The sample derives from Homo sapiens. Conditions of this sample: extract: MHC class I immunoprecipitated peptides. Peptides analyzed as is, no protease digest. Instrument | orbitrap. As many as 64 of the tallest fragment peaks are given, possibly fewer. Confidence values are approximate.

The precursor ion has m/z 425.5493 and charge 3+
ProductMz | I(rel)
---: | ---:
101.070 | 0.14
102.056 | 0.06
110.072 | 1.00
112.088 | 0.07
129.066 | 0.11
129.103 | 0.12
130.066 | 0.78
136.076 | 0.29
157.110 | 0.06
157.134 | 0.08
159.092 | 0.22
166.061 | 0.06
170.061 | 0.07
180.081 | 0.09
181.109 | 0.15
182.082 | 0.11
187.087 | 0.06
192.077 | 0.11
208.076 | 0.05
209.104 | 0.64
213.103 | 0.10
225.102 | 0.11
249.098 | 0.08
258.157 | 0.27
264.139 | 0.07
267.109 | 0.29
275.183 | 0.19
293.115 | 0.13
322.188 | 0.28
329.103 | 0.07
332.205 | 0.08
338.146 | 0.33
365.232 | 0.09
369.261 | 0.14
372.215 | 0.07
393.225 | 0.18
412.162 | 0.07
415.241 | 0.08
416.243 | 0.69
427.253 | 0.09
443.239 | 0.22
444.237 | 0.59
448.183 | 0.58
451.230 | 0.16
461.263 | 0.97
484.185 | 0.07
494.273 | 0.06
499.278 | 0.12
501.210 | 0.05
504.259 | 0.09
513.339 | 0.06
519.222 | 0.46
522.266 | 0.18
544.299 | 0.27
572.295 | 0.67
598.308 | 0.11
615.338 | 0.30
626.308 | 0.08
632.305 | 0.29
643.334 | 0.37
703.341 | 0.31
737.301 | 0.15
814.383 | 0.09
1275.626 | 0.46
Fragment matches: y1 = 182.082 | y3 = 448.183 | y4 = 519.222 | y5 = 632.305 | y6 = 703.341 | b2 = 258.157 | b3 = 444.237 | b4 = 572.295 | b5 = 643.334 | y2-H2O = 293.115 | y4-H2O = 501.210 | y7-NH3 = 814.383 | b5-NH3 = 626.308 | a3 = 416.243 | a4 = 544.299 | a5 = 615.338 | internal AH-CO = 181.109 | internal AH = 209.104 | internal HE-H2O = 249.098 | internal HE = 267.109 | internal LAH = 322.188 | internal AHE = 338.146 | internal ALAH = 393.225 | internal LAHE = 451.230 | immonium Q = 101.070 | immonium E = 102.056 | immonium H = 110.072 | immonium R-NH3 = 112.088 | immonium Y = 136.076 | immonium W = 159.092
Best hit: RTWQALAHEY, 99%
PTMs: none | Elemental formula: C58H83N17O16 | Share of listed intensity explained: 64% | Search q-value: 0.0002 | Order not fixed by the main ion series: R1-T2, H8-E9